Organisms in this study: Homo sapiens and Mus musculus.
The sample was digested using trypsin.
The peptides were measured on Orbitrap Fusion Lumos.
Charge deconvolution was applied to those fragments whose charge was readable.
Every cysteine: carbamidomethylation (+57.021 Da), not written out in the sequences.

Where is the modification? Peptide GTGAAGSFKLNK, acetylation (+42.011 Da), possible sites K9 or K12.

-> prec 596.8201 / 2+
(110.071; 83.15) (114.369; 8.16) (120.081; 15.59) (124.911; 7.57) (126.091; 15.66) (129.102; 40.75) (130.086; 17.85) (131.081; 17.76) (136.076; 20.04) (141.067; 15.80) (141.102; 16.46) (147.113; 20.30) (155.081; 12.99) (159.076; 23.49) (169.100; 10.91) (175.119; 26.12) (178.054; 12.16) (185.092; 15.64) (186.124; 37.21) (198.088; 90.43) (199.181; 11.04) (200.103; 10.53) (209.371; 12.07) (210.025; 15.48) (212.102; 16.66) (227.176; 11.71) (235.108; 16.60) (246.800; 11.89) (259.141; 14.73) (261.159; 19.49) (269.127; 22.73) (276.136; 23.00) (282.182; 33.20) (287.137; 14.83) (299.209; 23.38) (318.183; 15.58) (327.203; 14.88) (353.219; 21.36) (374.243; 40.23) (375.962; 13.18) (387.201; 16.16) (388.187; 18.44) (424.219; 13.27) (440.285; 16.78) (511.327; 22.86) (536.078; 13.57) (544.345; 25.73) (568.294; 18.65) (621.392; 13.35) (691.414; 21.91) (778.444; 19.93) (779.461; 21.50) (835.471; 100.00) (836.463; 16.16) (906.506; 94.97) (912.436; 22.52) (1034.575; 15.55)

Fits K9, not K12: y1 at 147.113, y2 at 261.159 and y3 at 374.243. The modification is on K9: GTGAAGSFK(ac)LNK.

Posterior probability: 90%
Explained peaks: 120.081 imm F; 126.091 imm K(ac)-NH3; 129.102 y1-H2O; 130.086 y1-NH3; 131.081 a2; 141.067 b2-H2O; 147.113 y1; 159.076 b2; 198.088 b3-H2O; 200.103 GAA internal; 235.108 SF internal; 259.141 a4; 261.159 y2; 269.127 b4-H2O; 287.137 b4; 318.183 FK(ac) internal; 374.243 y3; 544.345 y4; 691.414 y5; 778.444 y6; 835.471 y7; 906.506 y8; 1034.575 y10